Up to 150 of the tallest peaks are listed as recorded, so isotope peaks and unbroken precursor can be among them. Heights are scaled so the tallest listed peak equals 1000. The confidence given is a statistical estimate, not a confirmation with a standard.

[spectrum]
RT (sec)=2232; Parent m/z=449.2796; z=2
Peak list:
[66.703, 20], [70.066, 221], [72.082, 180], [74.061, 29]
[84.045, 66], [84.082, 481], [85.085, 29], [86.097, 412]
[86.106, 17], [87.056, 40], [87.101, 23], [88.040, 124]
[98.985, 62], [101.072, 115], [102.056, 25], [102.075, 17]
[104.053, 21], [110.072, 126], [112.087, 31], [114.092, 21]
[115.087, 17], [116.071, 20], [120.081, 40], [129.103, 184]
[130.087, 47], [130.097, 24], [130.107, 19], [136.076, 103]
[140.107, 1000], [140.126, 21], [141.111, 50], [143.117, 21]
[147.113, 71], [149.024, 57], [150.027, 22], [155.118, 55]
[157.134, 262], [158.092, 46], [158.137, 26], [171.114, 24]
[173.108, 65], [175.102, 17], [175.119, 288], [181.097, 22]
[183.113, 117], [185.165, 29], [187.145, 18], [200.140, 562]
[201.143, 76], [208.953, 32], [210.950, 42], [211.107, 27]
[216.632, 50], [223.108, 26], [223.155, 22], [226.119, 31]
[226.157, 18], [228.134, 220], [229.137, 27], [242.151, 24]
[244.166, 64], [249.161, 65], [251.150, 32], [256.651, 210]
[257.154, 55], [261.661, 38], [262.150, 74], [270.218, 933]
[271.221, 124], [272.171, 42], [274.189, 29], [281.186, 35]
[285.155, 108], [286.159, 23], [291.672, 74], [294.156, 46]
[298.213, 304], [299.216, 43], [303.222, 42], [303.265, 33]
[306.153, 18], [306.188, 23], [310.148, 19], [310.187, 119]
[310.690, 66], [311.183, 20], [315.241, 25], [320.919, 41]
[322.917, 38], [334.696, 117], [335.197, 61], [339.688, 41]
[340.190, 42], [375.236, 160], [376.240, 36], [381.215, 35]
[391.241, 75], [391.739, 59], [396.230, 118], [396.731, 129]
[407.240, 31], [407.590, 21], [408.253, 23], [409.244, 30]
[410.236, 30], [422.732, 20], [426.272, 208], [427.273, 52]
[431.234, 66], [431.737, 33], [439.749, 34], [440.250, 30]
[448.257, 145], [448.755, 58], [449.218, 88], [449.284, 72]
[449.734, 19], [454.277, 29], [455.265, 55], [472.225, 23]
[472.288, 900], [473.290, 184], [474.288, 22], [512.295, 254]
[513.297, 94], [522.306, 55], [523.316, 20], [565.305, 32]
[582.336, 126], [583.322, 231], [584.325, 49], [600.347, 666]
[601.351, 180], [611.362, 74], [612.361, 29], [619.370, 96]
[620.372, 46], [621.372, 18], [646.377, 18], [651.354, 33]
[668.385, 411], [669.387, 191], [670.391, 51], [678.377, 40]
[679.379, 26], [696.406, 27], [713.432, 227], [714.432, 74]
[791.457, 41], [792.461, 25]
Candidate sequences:
- K(+56.03)LQPTVR, probability 90%
Modified residues: propionylation on K1
Calculated mass: 896.5444 Da
Precursor mass error: +0.3 ppm
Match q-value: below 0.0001
Annotated peaks:
175.119: y1 +R
274.189: y2 +V
375.236: y3 +T
472.288: y4 +P
600.347: y5 +Q
713.432: y6 +L
298.213: b2 +K(+56.03)L
426.272: b3 +Q
158.092: y1-NH3
454.277: y4-H2O
455.265: y4-NH3
228.134: y4-NH3²⁺
582.336: y5-H2O
583.322: y5-NH3
291.672: y5-H2O²⁺
696.406: y6-NH3
281.186: b2-NH3
409.244: b3-NH3
157.134: a1
270.218: a2
226.119: QP internal
242.151: LQ internal
440.250: LQPT internal
70.066: imm. P
72.082: imm. V
74.061: imm. T
84.045: imm. Q-NH3
86.097: imm. L/I
101.072: imm. Q
112.087: imm. R-NH3
87.101: imm. L/I iso1
102.075: imm. Q iso1
158.137: a1 iso1
271.221: a2 iso1
299.216: b2 iso1
376.240: y3 iso1
427.273: b3 iso1
473.290: y4 iso1
584.325: y5-NH3 iso1
601.351: y5 iso1
714.432: y6 iso1

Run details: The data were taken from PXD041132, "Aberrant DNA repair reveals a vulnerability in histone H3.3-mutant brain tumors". Sample: Homo sapiens. Recorded for this sample: strain: U2OS; material: cells (histone gel bands from total extract). Cleaved with trypsin. Instrument used: Q Exactive HF. Fragmentation used: HCD.